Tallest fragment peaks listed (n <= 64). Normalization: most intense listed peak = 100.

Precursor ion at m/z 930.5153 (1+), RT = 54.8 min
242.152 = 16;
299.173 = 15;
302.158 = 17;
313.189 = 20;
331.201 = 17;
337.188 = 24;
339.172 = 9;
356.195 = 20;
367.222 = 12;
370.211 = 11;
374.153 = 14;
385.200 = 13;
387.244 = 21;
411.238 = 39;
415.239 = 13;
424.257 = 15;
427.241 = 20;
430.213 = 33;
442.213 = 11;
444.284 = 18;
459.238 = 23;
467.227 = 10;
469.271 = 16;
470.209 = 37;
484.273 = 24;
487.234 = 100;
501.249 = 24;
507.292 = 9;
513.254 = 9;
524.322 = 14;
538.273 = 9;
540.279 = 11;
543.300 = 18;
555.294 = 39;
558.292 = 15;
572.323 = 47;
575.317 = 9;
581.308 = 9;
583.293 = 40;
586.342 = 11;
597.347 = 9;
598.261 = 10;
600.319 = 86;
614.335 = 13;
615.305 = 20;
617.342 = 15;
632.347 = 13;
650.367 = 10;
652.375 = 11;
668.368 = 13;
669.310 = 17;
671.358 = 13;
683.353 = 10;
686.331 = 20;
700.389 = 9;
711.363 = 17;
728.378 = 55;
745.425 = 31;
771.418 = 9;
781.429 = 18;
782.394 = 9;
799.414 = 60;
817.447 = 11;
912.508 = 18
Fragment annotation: y3 at 331.201; y4 at 444.284; y5 at 575.317; y6 at 632.347; y7 at 745.425; b3 at 299.173; b4 at 356.195; b5 at 487.234; b6 at 600.319; b7 at 728.378; b8 at 799.414; y3-H2O at 313.189; y5-NH3 at 558.292; b4-NH3 at 339.172; b5-NH3 at 470.209; b6-NH3 at 583.293; b7-NH3 at 711.363; b8-NH3 at 782.394; a5 at 459.238; a6 at 572.323; a7 at 700.389; a8 at 771.418; precursor-H2O at 912.508; internal-QI at 242.152; internal-IGM at 302.158; internal-IGMI at 415.239; internal-QIGM at 430.213
Candidate sequences:
* GQIGMIQAL (0.99)
Mods: none
Calculated monoisotopic mass: 929.5004 Da
Backbone bonds with an ion: 7 of 8

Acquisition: Taxon: Homo sapiens. Sample conditions: material: pancreatic islets; clinical group: non-diabetic donor; treatment: none (untreated); extract: HLA class I-bound peptides (W6/32 immunoprecipitation). Protease digestion: not performed. Instrument = timsTOF SCP.